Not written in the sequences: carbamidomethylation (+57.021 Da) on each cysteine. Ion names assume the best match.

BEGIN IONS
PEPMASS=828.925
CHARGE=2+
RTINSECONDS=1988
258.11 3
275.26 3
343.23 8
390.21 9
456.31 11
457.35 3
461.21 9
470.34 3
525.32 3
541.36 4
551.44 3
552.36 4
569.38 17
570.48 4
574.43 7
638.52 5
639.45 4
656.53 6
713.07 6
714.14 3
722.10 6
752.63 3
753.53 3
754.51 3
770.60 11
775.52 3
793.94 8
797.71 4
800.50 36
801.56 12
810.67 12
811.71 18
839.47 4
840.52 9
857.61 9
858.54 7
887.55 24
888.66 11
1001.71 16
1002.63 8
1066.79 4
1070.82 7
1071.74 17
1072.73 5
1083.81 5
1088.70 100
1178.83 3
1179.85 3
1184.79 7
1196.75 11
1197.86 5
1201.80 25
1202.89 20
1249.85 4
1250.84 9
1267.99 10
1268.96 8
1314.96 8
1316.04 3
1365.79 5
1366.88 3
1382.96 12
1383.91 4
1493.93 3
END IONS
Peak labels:
y2: 275.26
b3: 343.23
y3: 390.21
b4: 456.31
b4 isotope: 457.35
y4: 461.21
a5: 541.36
b5-H2O: 551.44
b5-NH3: 552.36
b5: 569.38
b5 isotope: 570.48
y5: 574.43
b6-H2O: 638.52
b6: 656.53
y13++: 722.10
b7-H2O: 752.63
b7: 770.60
y7: 800.50
y7 isotope: 801.56
b8-H2O: 839.47
b8-NH3: 840.52
b8: 857.61
y8: 887.55
y8 isotope: 888.66
y9: 1001.71
y9 isotope: 1002.63
b10-NH3: 1066.79
y10-H2O: 1070.82
y10-NH3: 1071.74
y10-NH3 isotope: 1072.73
b10: 1083.81
y10: 1088.70
b11-H2O: 1178.83
y11-NH3: 1184.79
b11: 1196.75
b11 isotope: 1197.86
y11: 1201.80
y11 isotope: 1202.89
b12-H2O: 1249.85
b12-NH3: 1250.84
b12: 1267.99
b12 isotope: 1268.96
y12: 1314.96
y12 isotope: 1316.04
b13-NH3: 1365.79
b13-NH3 isotope: 1366.88
b13: 1382.96
b13 isotope: 1383.91
b14-NH3: 1493.93
Likeliest peptide: VDQIISNSPELADQK (firm, 99%)
Elemental formula: C70H117N19O27
Backbone bonds with an ion: 11 of 14
Source protein: Aspartyl/glutamyl-tRNA(Asn/Gln) amidotransferase subunit B (gatB, P61345)
Peptide ends: one end was not made by the enzyme
Residues the ladder does not order: V1-D2, P9-E10, Q14-K15

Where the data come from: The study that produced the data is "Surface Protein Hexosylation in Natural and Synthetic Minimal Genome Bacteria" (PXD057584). The study's record names Mycoplasmoides genitalium G37 and Mycoplasma mycoides subsp. capri str. GM12. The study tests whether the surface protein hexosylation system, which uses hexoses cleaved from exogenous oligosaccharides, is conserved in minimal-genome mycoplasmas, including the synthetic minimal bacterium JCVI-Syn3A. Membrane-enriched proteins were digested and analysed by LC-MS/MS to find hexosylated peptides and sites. Sample conditions: strain: JCVI-Syn3A; material: membrane-enriched cell fraction; genotype: synthetic minimal genome; medium: SP4 medium with 3 mg/mL maltose; time: stationary phase; extract: trypsin/Lys-C digest, C18 cleanup. Proteins were subjected to digestion with trypsin. Acquisition instrument: LTQ Orbitrap Velos Pro. Fragment tolerance: 0.5 m/z.